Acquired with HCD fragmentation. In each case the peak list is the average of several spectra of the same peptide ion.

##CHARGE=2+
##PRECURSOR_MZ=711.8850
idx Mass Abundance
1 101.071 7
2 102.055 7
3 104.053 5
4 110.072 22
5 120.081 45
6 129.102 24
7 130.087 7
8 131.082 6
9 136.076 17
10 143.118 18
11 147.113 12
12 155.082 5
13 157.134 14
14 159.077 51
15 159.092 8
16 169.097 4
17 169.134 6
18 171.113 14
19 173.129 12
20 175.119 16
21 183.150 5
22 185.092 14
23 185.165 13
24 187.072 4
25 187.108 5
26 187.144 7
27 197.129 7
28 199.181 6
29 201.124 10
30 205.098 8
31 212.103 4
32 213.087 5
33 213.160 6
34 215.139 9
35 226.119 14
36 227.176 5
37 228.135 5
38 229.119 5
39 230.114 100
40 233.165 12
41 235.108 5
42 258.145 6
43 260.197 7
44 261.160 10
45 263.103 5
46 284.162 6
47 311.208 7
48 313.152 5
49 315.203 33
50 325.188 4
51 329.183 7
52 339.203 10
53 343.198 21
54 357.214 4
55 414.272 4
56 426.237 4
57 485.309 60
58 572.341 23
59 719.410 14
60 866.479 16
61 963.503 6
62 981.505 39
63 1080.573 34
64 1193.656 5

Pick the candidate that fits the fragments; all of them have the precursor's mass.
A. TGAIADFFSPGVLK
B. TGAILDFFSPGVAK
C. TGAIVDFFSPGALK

Choice C, TGAIVDFFSPGALK. Ion matches (b and y): 7 for A, 6 for B and 12 for C.

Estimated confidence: secure, 99%
Fragment assignments:
  120.081 imm(F)
  129.102 y1-H2O
  130.087 y1-NH3
  131.082 a2
  147.113 y1
  155.082 internal PG
  159.077 b2
  185.092 internal SP
  185.165 internal IV-CO
  212.103 b3-H2O
  213.160 internal IV
  226.119 internal PGA
  230.114 b3
  235.108 internal FS
  260.197 y2
  263.103 internal DF
  313.152 internal SPGA
  315.203 a4
  325.188 b4-H2O
  339.203 internal PGAL
  343.198 b4
  485.309 y5
  572.341 y6
  719.410 y7
  866.479 y8
  963.503 y9-H2O
  981.505 y9
  1080.573 y10
  1193.656 y11